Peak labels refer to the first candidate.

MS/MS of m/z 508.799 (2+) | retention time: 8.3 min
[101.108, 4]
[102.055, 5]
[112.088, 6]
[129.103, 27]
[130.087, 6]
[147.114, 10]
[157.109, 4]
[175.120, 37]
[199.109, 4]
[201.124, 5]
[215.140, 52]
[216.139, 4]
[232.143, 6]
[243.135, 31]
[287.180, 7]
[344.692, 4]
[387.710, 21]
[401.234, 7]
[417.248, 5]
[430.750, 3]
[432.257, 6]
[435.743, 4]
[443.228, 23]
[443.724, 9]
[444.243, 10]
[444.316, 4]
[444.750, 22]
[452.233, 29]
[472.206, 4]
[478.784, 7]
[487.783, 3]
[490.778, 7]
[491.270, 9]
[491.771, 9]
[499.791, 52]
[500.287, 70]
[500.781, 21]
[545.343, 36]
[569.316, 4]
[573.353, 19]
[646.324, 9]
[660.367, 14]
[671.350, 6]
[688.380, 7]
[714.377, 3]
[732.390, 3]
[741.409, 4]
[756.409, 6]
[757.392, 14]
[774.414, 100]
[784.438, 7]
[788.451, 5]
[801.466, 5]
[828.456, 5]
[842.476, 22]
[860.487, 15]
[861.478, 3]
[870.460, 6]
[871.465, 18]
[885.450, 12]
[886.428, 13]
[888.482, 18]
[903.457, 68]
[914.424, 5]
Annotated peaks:
m/z 175.120: y1
m/z 573.353: y4
m/z 287.180: y4(2+)
m/z 688.380: y5
m/z 344.692: y5(2+)
m/z 801.466: y6
m/z 401.234: y6(2+)
m/z 888.482: y7
m/z 444.750: y7(2+)
m/z 444.243: b4
m/z 842.476: b7
m/z 157.109: y1-18
m/z 671.350: y5-17
m/z 784.438: y6-17
m/z 871.465: y7-17
m/z 435.743: y7-18(2+)
m/z 199.109: b2-17
m/z 101.108: a1
m/z 499.791: p-18(2+)
m/z 500.287: p-17(2+)
m/z 102.055: immonium E
m/z 112.088: immonium R-17
Suggested sequence: KSLDEIRR
Posterior probability: 99%
Mods: none | Molecular formula: C42H77N15O14 | Monoisotopic mass: 1015.5774 Da | Matched intensity: 35% | Bond coverage: 5 of 7 | From protein: DNA-directed RNA polymerase subunit alpha (rpoA, Q72CF4) | Location: 309-316 | Species: Nitratidesulfovibrio vulgaris
Probably co-isolated: IENDLREK, 2+, precursor 508.78. Ions: y1 147.114, b2 243.135, y3 432.257, b4 472.206, y4 545.343, y5 660.367, y6 774.414, y7 903.457

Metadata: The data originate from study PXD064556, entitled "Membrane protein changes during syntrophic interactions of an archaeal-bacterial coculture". Species in the dataset: Nitratidesulfovibrio vulgaris str. Hildenborough and Methanococcus maripaludis S2. The sample: material: whole cells; medium: CCMA medium, anaerobic, 37 °C; time: stationary phase. Proteolysis was carried out with trypsin. MS/MS on Orbitrap Exploris 480, fragmentation by HCD.